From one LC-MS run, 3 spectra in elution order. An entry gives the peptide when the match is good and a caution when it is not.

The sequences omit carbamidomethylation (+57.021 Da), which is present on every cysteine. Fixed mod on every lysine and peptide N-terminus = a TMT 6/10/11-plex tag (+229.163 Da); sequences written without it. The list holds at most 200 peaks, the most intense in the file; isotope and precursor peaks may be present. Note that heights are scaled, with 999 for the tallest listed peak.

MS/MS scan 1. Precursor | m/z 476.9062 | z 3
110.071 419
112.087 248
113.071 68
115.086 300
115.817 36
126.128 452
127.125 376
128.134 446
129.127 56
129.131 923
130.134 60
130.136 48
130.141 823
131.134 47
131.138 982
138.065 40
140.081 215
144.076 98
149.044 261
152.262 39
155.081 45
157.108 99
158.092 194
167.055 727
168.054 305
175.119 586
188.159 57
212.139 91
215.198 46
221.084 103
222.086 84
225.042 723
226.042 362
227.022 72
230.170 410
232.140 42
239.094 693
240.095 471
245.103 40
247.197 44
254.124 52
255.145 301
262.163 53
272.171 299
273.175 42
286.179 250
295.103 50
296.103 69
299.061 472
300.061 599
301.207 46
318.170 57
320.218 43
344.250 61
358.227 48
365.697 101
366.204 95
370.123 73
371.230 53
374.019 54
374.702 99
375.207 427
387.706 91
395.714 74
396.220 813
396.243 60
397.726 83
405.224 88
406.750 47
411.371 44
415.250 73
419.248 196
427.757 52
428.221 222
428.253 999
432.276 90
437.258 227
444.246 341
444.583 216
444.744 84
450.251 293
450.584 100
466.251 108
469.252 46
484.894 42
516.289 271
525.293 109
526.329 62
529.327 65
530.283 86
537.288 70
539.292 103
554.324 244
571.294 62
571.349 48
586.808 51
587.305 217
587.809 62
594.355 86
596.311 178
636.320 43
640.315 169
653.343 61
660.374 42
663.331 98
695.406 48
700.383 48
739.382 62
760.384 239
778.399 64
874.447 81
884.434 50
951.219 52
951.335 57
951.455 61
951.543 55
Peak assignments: {"110.071": "immonium H", "112.087": "immonium R-NH3", "126.128": "reporter ion", "127.125": "reporter ion", "128.134": "reporter ion", "129.127": "reporter ion", "129.131": "reporter ion", "130.134": "reporter ion", "130.136": "reporter ion", "130.141": "reporter ion", "131.134": "reporter ion", "131.138": "reporter ion", "157.108": "y1-H2O", "158.092": "y1-NH3", "175.119": "y1", "230.170": "cleaved tag", "255.145": "y2-NH3", "272.171": "y2", "273.175": "y2 iso1", "286.179": "b4²⁺", "301.207": "b1", "358.227": "b2", "397.726": "b7-H3PO4²⁺", "415.250": "b3", "444.246": "precursor-H3PO4³⁺", "444.583": "precursor-H3PO4³⁺ iso1", "466.251": "y4", "530.283": "b10-H3PO4²⁺", "537.288": "y5", "554.324": "b4-NH3", "571.349": "b4", "663.331": "y7-H3PO4", "760.384": "y8-H3PO4"}
Best hit: AGGRPGS(ph)AGHPR (98%)
Mods: phosphorylation on S7
Molecular formula: C53[13C]4H95N21[15N]O19P
Bonds covered: 8 of 11
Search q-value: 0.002
Residues whose order the peaks leave open: P5-S7, G9-H10

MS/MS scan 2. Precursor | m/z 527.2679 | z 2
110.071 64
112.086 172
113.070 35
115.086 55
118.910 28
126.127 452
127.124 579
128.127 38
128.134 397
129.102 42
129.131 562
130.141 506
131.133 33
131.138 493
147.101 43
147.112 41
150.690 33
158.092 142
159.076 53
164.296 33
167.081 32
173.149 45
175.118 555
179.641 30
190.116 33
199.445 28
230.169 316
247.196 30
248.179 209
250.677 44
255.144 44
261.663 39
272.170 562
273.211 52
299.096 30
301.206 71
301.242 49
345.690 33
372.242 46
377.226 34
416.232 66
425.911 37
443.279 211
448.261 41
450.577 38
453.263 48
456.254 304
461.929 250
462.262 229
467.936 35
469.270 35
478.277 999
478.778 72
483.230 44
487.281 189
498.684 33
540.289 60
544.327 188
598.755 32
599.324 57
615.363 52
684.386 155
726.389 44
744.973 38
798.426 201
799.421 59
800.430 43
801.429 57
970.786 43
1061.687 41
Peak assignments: {"112.086": "immonium R-NH3", "126.127": "reporter ion", "127.124": "reporter ion", "128.127": "reporter ion", "128.134": "reporter ion", "129.131": "reporter ion", "130.141": "reporter ion", "131.133": "reporter ion", "131.138": "reporter ion", "158.092": "y1-NH3", "175.118": "y1", "230.169": "cleaved tag", "255.144": "y2-NH3", "272.170": "y2", "273.211": "a1", "301.206": "b1", "372.242": "b2", "443.279": "b3", "478.277": "precursor-H3PO4²⁺", "478.778": "precursor-H3PO4²⁺ iso1", "544.327": "b4", "615.363": "b5", "684.386": "b6-H3PO4"}
Best hit: AAATAS(ph)PR (90%)
Mods: phosphorylation on S6
Molecular formula: C38[13C]4H74N12[15N]O16P
Bonds covered: 7 of 7
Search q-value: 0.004
Residues whose order the peaks leave open: none

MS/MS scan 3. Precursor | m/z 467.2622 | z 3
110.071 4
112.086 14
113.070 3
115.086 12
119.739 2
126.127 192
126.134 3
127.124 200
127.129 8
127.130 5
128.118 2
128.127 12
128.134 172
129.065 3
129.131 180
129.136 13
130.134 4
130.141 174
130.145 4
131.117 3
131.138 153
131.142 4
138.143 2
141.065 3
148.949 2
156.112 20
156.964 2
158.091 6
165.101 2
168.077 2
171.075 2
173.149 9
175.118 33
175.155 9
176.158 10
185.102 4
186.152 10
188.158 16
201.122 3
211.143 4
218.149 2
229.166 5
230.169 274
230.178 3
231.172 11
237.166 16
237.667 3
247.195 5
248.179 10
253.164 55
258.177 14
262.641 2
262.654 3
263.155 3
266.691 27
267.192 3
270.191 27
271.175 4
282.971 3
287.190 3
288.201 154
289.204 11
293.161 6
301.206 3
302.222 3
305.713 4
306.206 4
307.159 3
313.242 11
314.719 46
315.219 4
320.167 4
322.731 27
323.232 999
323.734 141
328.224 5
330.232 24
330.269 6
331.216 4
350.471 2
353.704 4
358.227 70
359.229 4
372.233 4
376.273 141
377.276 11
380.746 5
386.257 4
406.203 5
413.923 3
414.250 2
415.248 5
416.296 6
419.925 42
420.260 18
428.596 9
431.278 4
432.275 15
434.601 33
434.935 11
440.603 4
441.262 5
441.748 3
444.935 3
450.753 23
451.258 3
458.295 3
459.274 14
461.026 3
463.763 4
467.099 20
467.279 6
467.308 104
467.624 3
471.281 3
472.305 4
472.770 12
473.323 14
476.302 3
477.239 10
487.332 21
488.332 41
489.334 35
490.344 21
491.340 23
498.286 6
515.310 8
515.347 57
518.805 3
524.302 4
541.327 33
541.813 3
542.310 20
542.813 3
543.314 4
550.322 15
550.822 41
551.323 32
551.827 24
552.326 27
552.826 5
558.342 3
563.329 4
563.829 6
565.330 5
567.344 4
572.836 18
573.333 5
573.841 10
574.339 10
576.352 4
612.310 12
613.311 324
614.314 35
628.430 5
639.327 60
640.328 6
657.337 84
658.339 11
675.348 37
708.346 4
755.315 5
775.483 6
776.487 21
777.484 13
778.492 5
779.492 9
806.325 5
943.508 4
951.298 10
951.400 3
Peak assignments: {"112.086": "immonium R-NH3", "126.127": "reporter ion", "126.134": "reporter ion", "127.124": "reporter ion", "127.129": "reporter ion", "127.130": "reporter ion", "128.127": "reporter ion", "128.134": "reporter ion", "129.131": "reporter ion", "129.136": "reporter ion", "130.134": "reporter ion", "130.141": "reporter ion", "130.145": "reporter ion", "131.138": "reporter ion", "131.142": "reporter ion", "230.169": "cleaved tag", "231.172": "cleaved tag iso1", "258.177": "y2-NH3²⁺", "266.691": "y2²⁺", "267.192": "y2²⁺ iso1", "270.191": "internal-IR", "314.719": "y3-NH3²⁺", "315.219": "y3-NH3²⁺ iso1", "323.232": "y3²⁺", "323.734": "y3²⁺ iso1", "330.232": "a1", "358.227": "b1", "359.229": "b1 iso1", "372.233": "y4-NH3²⁺", "376.273": "y1", "377.276": "y1 iso1", "380.746": "y4²⁺", "431.278": "a2", "434.601": "precursor-H3PO4³⁺", "434.935": "precursor-H3PO4³⁺ iso1", "441.262": "b2-H2O", "459.274": "b2", "463.763": "b6-H3PO4²⁺", "515.347": "y2-NH3", "542.310": "b3-H3PO4", "543.314": "b3-H3PO4 iso1", "628.430": "y3-NH3", "657.337": "b4-H3PO4", "658.339": "b4-H3PO4 iso1", "755.315": "b4"}
Best hit: QTT(ph)DIRK (65%); alternatively QT(ph)TDIRK (5%); alternatively none of these (30%)
Positional isomers that this scan does not fully resolve.

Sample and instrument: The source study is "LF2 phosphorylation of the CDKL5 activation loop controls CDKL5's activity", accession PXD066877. Taxonomy: Chlamydomonas reinhardtii. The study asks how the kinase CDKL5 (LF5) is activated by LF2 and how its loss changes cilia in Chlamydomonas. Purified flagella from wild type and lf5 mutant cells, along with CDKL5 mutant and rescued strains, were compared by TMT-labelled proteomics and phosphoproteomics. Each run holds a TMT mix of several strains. Experimental condition: method: TMT 6-plex, Q Exactive Plus. Proteins were digested with trypsin. Fragment ions were generated by HCD.